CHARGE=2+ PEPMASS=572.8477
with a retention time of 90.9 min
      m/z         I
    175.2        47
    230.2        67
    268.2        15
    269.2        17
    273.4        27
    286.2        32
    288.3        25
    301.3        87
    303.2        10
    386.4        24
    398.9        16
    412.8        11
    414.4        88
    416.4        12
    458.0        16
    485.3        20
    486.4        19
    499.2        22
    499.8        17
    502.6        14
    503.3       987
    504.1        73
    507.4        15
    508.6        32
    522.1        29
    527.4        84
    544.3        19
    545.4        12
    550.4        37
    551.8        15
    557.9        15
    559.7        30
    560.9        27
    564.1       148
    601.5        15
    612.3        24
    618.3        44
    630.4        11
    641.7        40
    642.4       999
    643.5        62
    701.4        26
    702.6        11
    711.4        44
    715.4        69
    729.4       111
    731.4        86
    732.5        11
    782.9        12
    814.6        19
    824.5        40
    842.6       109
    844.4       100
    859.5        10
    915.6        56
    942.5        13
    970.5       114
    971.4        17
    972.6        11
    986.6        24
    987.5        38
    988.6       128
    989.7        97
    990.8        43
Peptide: [+229.1629]-AILDSLQR, 0.99
Chemical formula: C47[13C]4H90N13[15N]O15
Monoisotopic mass: 1143.6815 Da
Matched intensity: 75%
Cleavages seen: 7 of 7
Protein match: Alanine transaminase (PAPYR_3344, A0ABQ8UMD4)
Taxon: Paratrimastix pyriformis
Precursor neutral mass: 1143.681 Da
Order not fixed by the main ion series: none
Fragment assignments:
ion	m/z
y1	175.2
y2	303.2
y4	503.3
y5	618.3
y6	731.4
y7	844.4
b1	301.3
b2	414.4
b3	527.4
b4	642.4
b5	729.4
b6	842.6
b7	970.5
y2-NH3	286.2
y4-H2O	485.3
b5-H2O	711.4
b6-H2O	824.5
a1	273.4
a2	386.4
a5	701.4
prec-H2O++	564.1
y4 isotope	504.1
b4 isotope	643.5
y6 isotope	732.5
b7 isotope	971.4

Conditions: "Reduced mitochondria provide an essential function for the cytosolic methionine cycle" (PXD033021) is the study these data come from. The sample was taken from Paratrimastix pyriformis. Recorded for this sample: material: cells; tmt channels: differential centrifugation subcellular fractions (LOPIT). The peptides come from proteins digested with trypsin. Mass spectrometer Orbitrap Fusion, fragmentation CID. Fragment m/z values are accurate only to about 0.5.